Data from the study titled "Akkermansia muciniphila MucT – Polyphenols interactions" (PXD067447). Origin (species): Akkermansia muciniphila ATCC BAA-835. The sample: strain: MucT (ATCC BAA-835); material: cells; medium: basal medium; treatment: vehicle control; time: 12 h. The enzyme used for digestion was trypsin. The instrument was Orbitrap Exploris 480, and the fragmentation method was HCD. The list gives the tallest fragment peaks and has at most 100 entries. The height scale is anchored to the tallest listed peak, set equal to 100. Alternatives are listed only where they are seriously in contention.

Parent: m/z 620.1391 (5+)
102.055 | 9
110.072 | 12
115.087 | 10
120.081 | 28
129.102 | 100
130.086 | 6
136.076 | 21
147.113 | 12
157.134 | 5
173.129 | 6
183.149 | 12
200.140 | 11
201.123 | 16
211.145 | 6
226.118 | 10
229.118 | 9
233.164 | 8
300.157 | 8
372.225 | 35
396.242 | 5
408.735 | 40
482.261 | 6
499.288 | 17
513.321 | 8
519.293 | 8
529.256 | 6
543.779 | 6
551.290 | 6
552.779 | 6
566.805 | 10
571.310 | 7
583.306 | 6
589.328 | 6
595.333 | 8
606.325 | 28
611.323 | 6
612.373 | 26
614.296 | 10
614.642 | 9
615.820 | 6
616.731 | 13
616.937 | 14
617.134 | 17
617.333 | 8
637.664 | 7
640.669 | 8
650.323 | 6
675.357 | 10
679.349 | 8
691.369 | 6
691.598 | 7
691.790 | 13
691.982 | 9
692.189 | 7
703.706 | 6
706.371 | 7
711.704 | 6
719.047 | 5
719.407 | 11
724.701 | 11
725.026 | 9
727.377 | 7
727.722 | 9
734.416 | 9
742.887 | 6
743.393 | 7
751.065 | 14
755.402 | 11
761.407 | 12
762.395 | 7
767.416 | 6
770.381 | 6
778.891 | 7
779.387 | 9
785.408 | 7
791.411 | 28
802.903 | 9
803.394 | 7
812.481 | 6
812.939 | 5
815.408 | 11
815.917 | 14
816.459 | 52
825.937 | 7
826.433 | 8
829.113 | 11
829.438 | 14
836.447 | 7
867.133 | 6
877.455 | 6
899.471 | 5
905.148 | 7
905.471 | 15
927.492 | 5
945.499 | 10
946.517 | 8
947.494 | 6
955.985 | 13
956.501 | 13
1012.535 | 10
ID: KAALDLLSLHDERGMPYLKEPLSFPQK [99%]
Molecular formula: C141H226N36O40S | Calculated mass: 3095.6478 Da | Mass error: +3.7 ppm | Share of listed intensity explained: 62% | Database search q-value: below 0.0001 | Protein: Sel1 domain protein repeat-containing protein (Amuc_2163, B2UPU2) | Protein positions: 343-369 | Precursor neutral mass: 3095.659 Da | Stretches of unproven order: K1-A2, A3-L4, H10-D11, E12-M15, P25-Q26
Peaks accounted for:
m/z 102.06: imm. E
m/z 110.07: imm. H
m/z 120.08: imm. F
m/z 129.10: y1-H2O
m/z 130.09: y1-NH3
m/z 136.08: imm. Y
m/z 147.11: y1
m/z 173.13: internal LS-CO
m/z 183.15: internal PL-CO
m/z 200.14: b2
m/z 201.12: internal LS
m/z 211.15: internal PL
m/z 226.12: internal PQ
m/z 229.12: internal LD
m/z 300.16: internal ALD
m/z 372.23: y3
m/z 408.74: y7^2
m/z 482.26: b5-NH3
m/z 499.29: b5
m/z 519.29: y4
m/z 583.31: b16^3
m/z 589.33: b11^2
m/z 606.33: y5
m/z 612.37: b6
m/z 616.73: precursor-NH3^5
m/z 616.94: precursor-NH3^5 M+1
m/z 617.13: precursor-NH3^5 M+2
m/z 617.33: precursor-NH3^5 M+3
m/z 637.66: b17^3
m/z 640.67: y16^3
m/z 675.36: b18^3
m/z 719.41: y6
m/z 724.70: y18^3
m/z 762.40: y19^3
m/z 791.41: y20^3
m/z 812.48: b8
m/z 816.46: y7
m/z 825.94: b15^2
m/z 826.43: b15^2 M+1
m/z 829.11: y21^3
m/z 905.15: y23^3
m/z 927.49: y8-H2O
m/z 945.50: y8
m/z 947.49: b17-NH3^2
m/z 955.99: b17^2
m/z 1012.54: b18^2